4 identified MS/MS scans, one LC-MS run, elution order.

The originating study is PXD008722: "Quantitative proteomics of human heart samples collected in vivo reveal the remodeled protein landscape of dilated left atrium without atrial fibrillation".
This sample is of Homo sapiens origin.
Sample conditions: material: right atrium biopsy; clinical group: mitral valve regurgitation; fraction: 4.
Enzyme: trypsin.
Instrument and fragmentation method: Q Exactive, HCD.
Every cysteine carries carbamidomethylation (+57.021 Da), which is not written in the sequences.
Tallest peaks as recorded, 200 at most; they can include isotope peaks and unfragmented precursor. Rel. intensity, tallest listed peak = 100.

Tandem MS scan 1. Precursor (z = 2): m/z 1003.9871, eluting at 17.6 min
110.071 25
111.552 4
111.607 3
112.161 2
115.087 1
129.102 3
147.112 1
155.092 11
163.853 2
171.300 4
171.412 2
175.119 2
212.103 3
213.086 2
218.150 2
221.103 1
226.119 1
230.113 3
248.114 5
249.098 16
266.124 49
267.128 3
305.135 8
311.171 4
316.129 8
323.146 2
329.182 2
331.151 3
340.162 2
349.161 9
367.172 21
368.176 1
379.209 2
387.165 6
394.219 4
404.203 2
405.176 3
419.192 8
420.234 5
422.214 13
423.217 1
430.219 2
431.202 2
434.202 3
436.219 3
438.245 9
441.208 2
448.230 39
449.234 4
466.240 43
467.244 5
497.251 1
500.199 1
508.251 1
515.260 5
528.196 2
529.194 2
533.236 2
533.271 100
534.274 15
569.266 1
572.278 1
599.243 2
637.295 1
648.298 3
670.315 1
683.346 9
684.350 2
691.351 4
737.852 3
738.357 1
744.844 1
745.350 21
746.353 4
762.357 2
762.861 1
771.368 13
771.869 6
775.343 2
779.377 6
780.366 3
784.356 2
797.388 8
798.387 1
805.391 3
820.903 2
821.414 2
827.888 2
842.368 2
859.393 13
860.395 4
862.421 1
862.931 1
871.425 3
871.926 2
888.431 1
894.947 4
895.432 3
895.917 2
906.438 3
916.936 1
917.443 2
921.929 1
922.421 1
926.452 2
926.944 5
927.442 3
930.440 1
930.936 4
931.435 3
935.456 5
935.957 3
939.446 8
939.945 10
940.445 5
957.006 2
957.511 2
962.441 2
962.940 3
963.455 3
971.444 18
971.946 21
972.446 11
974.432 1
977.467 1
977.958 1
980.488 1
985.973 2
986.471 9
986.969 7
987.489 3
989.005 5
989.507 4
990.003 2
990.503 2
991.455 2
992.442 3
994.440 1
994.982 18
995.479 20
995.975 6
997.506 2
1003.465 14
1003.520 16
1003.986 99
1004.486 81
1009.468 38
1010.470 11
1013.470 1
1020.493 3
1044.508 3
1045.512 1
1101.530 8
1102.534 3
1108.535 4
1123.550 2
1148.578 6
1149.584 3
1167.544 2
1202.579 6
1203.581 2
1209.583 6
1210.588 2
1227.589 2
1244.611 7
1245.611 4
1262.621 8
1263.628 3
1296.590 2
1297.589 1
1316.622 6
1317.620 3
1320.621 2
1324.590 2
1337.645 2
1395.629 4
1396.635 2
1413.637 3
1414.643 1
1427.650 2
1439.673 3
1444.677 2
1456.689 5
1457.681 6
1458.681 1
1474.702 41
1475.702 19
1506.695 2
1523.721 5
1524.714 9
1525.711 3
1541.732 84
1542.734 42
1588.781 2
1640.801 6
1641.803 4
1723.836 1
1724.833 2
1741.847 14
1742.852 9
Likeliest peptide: HQTVPQNTGGKNPDPW(+31.99)AK (90%)
Explained peaks: imm(H) = 110.07, y1-H2O = 129.10, y1 = 147.11, internal-NP = 212.10, internal-PD = 213.09, y2 = 218.15, internal-PQ = 226.12, internal-QT = 230.11, b2-H2O = 248.11, b2-NH3 = 249.10, b2 = 266.12, b2 M+1 = 267.13, internal-QTV-H2O = 311.17, internal-PW(+31.99) = 316.13, internal-QTV = 329.18, internal-PQN = 340.16, b3-H2O = 349.16, b3 = 367.17, b3 M+1 = 368.18, internal-PW(+31.99)A = 387.17, y3-NH3 = 419.19, y3 = 436.22, a4 = 438.25, internal-PQNT = 441.21, b4-H2O = 448.23, b4-H2O M+1 = 449.23, b4 = 466.24, b4 M+1 = 467.24, y4-H2O = 515.26, y4 = 533.27, y4 M+1 = 534.27, internal-PDPW(+31.99)A = 599.24, y5 = 648.30, b6 = 691.35, b14++ = 737.85, b14++ M+1 = 738.36, y6 = 745.35, y6 M+1 = 746.35, y14-H2O++ = 762.36, y14-H2O++ M+1 = 762.86, y14++ = 771.37, y14++ M+1 = 771.87, b7 = 805.39, y15++ = 820.90, y7-NH3 = 842.37, y7 = 859.39, y7 M+1 = 860.40, y16-H2O++ = 862.42, y16++ = 871.43, y16++ M+1 = 871.93, b8-H2O = 888.43, b8 = 906.44, b17-H2O++ = 921.93, y17-H2O++ = 926.45, y17-NH3++ = 926.94, y17-NH3++ M+1 = 927.44, b17++ = 930.94, b17++ M+1 = 931.44, y17++ = 935.46, y17++ M+1 = 935.96, b9 = 963.46, y8 = 987.49, precursor-H2O++ = 994.98, precursor-H2O++ M+1 = 995.48, precursor-H2O++ M+2 = 995.98, precursor++ = 1003.99, precursor++ M+1 = 1004.49, b10 = 1020.49, y9 = 1044.51, y9 M+1 = 1045.51, y10 = 1101.53, y10 M+1 = 1102.53, b11 = 1148.58, b11 M+1 = 1149.58, y11 = 1202.58, y11 M+1 = 1203.58, b12-H2O = 1244.61, b12-H2O M+1 = 1245.61, b12 = 1262.62, b12 M+1 = 1263.63, y12 = 1316.62, y12 M+1 = 1317.62, y13-NH3 = 1427.65, y13 = 1444.68, b14-H2O = 1456.69, b14-NH3 = 1457.68, b14-NH3 M+1 = 1458.68, b14 = 1474.70, b14 M+1 = 1475.70, y14-H2O = 1523.72, y14-NH3 = 1524.71, y14-NH3 M+1 = 1525.71, y14 = 1541.73, y14 M+1 = 1542.73, y15 = 1640.80, y15 M+1 = 1641.80, y16-H2O = 1723.84, y16-NH3 = 1724.83, y16 = 1741.85, y16 M+1 = 1742.85

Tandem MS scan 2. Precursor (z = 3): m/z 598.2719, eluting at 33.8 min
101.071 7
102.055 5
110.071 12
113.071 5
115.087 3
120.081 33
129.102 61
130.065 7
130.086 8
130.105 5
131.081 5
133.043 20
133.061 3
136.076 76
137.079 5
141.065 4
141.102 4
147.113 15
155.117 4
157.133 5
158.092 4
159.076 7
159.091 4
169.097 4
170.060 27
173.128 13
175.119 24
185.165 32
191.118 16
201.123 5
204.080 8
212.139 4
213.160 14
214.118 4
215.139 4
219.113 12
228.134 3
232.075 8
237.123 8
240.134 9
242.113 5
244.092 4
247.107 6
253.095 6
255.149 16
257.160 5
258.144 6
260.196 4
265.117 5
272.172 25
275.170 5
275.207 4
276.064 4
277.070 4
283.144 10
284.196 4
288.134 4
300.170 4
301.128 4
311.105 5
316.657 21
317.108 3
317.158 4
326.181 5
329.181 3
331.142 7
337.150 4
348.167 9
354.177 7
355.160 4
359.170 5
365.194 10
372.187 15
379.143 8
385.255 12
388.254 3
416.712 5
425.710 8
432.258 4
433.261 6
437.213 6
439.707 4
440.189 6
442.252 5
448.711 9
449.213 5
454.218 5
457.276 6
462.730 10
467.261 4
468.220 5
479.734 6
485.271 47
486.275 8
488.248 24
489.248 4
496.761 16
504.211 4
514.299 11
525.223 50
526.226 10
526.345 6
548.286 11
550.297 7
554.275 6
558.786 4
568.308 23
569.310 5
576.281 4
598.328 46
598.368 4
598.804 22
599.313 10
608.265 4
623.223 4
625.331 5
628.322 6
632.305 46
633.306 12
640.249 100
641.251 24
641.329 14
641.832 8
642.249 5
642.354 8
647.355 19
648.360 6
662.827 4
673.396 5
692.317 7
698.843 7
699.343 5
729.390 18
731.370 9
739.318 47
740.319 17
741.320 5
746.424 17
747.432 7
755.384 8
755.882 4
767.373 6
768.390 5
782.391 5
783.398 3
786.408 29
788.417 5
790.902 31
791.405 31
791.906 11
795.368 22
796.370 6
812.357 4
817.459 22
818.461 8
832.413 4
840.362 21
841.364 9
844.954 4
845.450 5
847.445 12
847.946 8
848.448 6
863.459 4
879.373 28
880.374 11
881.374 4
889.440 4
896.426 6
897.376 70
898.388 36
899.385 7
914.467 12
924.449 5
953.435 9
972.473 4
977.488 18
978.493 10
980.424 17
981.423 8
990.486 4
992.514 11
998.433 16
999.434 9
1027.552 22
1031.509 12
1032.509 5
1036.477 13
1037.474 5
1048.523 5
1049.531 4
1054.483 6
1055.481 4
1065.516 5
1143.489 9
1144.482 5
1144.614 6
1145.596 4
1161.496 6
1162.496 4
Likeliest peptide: KGADIM(+15.99)YTGTVDCW(+3.99)R (90%)
Explained peaks: b3-H2O++ = 120.08, internal-TG-CO = 131.08, imm(C(cam)) = 133.04, imm(Y) = 136.08, imm(Y) M+1 = 137.08, internal-TG-H2O = 141.07, y1-NH3 = 158.09, internal-TG = 159.08, imm(W) = 159.09, b2-NH3 = 169.10, internal-TV-CO = 173.13, y1 = 175.12, internal-TV = 201.12, internal-YT-CO = 237.12, b3-NH3 = 240.13, internal-GAD = 244.09, internal-YT-H2O = 247.11, b3 = 257.16, internal-GTV = 258.14, internal-YT = 265.12, internal-DC = 276.06, internal-M(+15.99)Y = 311.11, b6++ = 316.66, b6++ M+1 = 317.16, y2-NH3 = 348.17, b4-H2O = 354.18, b4-NH3 = 355.16, y2 = 365.19, b4 = 372.19, b8-H2O++ = 439.71, y7-H2O++ = 440.19, b8++ = 448.71, b8++ M+1 = 449.21, a5 = 457.28, b5-H2O = 467.26, b9-H2O++ = 468.22, b5 = 485.27, b5 M+1 = 486.28, y3 = 525.22, y3 M+1 = 526.23, b6-CH4SO = 568.31, b6-CH4SO M+1 = 569.31, y4-NH3 = 623.22, b6 = 632.31, b6 M+1 = 633.31, y4 = 640.25, y4 M+1 = 641.25, y4 M+2 = 642.25, b7-CH4SO = 731.37, y5 = 739.32, y5 M+1 = 740.32, y5 M+2 = 741.32, a7 = 767.37, b7 = 795.37, b7 M+1 = 796.37, b8-CH4SO = 832.41, y6 = 840.36, y6 M+1 = 841.36, y7-H2O = 879.37, y7-H2O M+1 = 880.37, y7-H2O M+2 = 881.37, b9-CH4SO = 889.44, b9 = 953.44, y8-H2O = 980.42, y8-H2O M+1 = 981.42, b10-CH4SO = 990.49, y8 = 998.43, y8 M+1 = 999.43, b10-H2O = 1036.48, b10-H2O M+1 = 1037.47, b10 = 1054.48, b10 M+1 = 1055.48, y9-H2O = 1143.49, y9-H2O M+1 = 1144.48, y9 = 1161.50, y9 M+1 = 1162.50

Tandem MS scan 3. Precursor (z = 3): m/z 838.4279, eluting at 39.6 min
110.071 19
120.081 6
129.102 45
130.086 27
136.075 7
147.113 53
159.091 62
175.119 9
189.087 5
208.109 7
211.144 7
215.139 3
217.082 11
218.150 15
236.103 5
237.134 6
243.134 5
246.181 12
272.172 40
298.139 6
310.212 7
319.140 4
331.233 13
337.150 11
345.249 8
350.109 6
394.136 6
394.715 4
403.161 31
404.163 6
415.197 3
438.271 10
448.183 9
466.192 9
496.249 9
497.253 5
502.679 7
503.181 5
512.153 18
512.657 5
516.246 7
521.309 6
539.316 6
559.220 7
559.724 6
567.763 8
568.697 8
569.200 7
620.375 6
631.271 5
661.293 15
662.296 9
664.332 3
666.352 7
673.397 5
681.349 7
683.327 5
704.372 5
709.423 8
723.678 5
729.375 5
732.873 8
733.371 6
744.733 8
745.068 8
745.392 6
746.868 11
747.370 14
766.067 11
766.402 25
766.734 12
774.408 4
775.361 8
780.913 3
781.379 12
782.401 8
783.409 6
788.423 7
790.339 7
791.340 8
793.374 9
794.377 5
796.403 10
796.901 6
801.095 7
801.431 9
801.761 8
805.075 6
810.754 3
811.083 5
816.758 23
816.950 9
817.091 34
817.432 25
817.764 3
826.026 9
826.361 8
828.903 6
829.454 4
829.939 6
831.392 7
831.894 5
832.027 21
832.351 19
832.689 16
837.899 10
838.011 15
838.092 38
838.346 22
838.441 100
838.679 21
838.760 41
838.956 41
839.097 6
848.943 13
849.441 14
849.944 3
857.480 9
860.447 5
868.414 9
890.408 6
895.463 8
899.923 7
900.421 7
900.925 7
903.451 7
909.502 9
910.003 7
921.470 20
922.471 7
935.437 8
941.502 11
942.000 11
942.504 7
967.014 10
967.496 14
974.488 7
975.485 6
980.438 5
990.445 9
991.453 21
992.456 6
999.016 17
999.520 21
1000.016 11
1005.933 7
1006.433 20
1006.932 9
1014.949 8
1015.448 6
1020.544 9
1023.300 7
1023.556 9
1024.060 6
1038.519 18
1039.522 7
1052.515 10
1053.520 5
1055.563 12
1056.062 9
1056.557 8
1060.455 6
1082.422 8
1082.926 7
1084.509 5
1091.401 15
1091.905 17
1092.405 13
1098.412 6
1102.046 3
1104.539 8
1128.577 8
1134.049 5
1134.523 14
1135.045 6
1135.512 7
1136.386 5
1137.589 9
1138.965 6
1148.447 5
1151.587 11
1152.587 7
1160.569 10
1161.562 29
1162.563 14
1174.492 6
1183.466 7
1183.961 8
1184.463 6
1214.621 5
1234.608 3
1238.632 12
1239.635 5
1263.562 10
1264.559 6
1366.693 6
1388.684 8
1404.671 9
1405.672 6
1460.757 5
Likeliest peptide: TDWLDGKHVVFGHVKEGM(+15.99)DVVK via the M+1 peak (99%)
Explained peaks: imm(H) = 110.07, imm(F) = 120.08, y1-H2O = 129.10, y1-NH3 = 130.09, y1 = 147.11, imm(W) = 159.09, a2 = 189.09, b2 = 217.08, y2 = 246.18, y3 = 345.25, b3 = 403.16, b3 M+1 = 404.16, internal-DWL = 415.20, b4 = 516.25, b5 = 631.27, y6 = 664.33, y12++ = 681.35, y7-CH4SO = 729.38, b13++ = 746.87, b13++ M+1 = 747.37, y20+++ = 766.07, y20+++ M+1 = 766.40, y20+++ M+2 = 766.73, y7-H2O = 775.36, y7 = 793.37, y7 M+1 = 794.38, b14++ = 796.40, b14++ M+1 = 796.90, precursor-CH4SO+++ = 816.76, y15-CH4SO++ = 816.95, precursor-CH4SO+++ M+1 = 817.09, precursor-CH4SO+++ M+2 = 817.43, precursor-CH4SO+++ M+3 = 817.76, precursor+++ = 838.09, y15++ = 848.94, y15++ M+1 = 849.44, y15++ M+2 = 849.94, b15++ = 860.45, y8-H2O = 903.45, y17-CH4SO++ = 909.50, y17-CH4SO++ M+1 = 910.00, y8 = 921.47, y8 M+1 = 922.47, b8-H2O = 935.44, y17++ = 941.50, y17++ M+1 = 942.00, y17++ M+2 = 942.50, y18-CH4SO++ = 967.01, y18++ = 999.02, y18++ M+1 = 999.52, y18++ M+2 = 1000.02, y9 = 1020.54, y19-CH4SO++ = 1023.56, y19-CH4SO++ M+1 = 1024.06, b9 = 1052.52, b9 M+1 = 1053.52, y19++ = 1055.56, y19++ M+1 = 1056.06, y19++ M+2 = 1056.56, b19++ = 1084.51, b20++ = 1134.05, b10 = 1151.59, b10 M+1 = 1152.59, y11 = 1214.62, y13 = 1460.76

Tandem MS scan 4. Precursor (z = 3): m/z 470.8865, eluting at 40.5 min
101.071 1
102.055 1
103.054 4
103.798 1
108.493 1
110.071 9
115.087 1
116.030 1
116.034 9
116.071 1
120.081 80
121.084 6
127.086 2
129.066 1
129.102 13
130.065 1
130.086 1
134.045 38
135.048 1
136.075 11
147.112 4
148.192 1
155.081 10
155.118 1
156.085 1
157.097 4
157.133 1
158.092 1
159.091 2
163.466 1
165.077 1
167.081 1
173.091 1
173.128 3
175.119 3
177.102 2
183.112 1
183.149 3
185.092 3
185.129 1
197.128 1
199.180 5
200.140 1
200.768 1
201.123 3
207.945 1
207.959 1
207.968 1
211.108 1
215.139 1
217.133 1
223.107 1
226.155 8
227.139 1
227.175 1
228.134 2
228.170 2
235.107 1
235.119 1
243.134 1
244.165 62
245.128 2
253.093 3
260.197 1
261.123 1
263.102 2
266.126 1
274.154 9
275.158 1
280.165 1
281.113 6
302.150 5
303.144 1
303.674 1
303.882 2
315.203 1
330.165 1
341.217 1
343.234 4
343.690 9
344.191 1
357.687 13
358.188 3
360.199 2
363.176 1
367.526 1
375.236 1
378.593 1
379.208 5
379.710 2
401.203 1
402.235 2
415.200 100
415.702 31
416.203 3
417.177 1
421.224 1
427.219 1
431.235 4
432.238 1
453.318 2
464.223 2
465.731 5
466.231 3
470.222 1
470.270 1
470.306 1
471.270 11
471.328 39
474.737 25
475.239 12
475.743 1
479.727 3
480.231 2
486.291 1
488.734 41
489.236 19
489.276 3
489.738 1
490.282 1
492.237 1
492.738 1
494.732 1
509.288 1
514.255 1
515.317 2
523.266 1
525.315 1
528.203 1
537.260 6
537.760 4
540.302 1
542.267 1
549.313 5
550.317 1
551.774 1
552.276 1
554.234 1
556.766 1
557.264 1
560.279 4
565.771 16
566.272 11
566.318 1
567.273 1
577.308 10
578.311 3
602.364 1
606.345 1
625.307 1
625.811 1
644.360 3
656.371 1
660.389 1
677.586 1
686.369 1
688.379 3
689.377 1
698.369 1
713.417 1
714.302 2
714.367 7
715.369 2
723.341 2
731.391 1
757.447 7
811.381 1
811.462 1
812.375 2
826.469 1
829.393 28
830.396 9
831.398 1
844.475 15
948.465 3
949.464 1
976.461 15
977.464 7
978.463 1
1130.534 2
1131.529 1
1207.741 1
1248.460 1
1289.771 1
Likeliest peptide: YRGSIHDFPGFD (99%)
Explained peaks: imm(H) = 110.07, y1-H2O = 116.03, imm(F) = 120.08, imm(F) M+1 = 121.08, internal-PG-CO = 127.09, y1 = 134.05, y1 M+1 = 135.05, imm(Y) = 136.08, internal-PG = 155.08, internal-PG M+1 = 156.09, internal-SI-CO = 173.13, internal-SI-H2O = 183.11, internal-SI = 201.12, internal-FP-CO = 217.13, internal-FP = 245.13, internal-HD = 253.09, y2-H2O = 263.10, y2 = 281.11, internal-FPG = 302.15, b2-NH3 = 303.14, b6++ = 357.69, b6++ M+1 = 358.19, b7++ = 415.20, b7++ M+1 = 415.70, b7++ M+2 = 416.20, y4-H2O = 417.18, b4 = 464.22, b8-H2O++ = 479.73, b8-H2O++ M+1 = 480.23, b8++ = 488.73, b8++ M+1 = 489.24, b8++ M+2 = 489.74, b9++ = 537.26, b9++ M+1 = 537.76, a5 = 549.31, a5 M+1 = 550.32, b10-H2O++ = 556.77, b10-NH3++ = 557.26, b5-NH3 = 560.28, b10++ = 565.77, b10++ M+1 = 566.27, b5 = 577.31, b5 M+1 = 578.31, a6 = 686.37, b6 = 714.37, b6 M+1 = 715.37, b7-H2O = 811.38, b7 = 829.39, b7 M+1 = 830.40, b7 M+2 = 831.40, a8 = 948.47, a8 M+1 = 949.46, b8 = 976.46, b8 M+1 = 977.46, b8 M+2 = 978.46, b10 = 1130.53, b10 M+1 = 1131.53